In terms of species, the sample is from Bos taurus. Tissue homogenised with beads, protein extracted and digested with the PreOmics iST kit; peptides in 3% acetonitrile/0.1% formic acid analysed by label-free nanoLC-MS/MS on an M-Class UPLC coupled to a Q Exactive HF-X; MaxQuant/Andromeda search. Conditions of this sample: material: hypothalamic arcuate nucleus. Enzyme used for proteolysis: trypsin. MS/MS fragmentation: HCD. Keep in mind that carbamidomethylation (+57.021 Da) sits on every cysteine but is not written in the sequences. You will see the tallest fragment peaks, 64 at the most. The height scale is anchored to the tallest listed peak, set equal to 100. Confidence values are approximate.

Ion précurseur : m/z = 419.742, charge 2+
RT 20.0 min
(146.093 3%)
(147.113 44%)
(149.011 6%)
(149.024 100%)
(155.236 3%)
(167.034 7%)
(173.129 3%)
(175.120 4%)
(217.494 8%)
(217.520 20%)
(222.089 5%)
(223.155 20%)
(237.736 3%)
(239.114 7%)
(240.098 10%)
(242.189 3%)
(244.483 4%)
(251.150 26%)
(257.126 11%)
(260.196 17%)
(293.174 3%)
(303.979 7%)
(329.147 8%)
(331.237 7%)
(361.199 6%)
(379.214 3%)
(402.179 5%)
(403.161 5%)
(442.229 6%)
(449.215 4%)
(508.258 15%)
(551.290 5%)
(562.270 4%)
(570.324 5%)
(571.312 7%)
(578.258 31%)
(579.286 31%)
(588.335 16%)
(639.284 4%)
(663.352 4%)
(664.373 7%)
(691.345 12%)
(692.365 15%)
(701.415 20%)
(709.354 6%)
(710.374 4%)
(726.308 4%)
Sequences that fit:
1) HLQEALK, probability 99%
Modified residues: none; Formula: C37H63N11O11; Backbone bonds with an ion: 6 of 6; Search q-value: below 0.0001; Taxon: Bos taurus
What each peak is: 147.113 (y1), 260.196 (y2), 331.237 (y3), 588.335 (y5), 701.415 (y6), 251.150 (b2), 379.214 (b3), 508.258 (b4), 579.286 (b5), 692.365 (b6), 570.324 (y5-H2O), 571.312 (y5-NH3), 361.199 (b3-H2O), 562.270 (b5-NH3), 223.155 (a2), 551.290 (a5), 664.373 (a6), 329.147 (int. QEA), 442.229 (int. LQEA)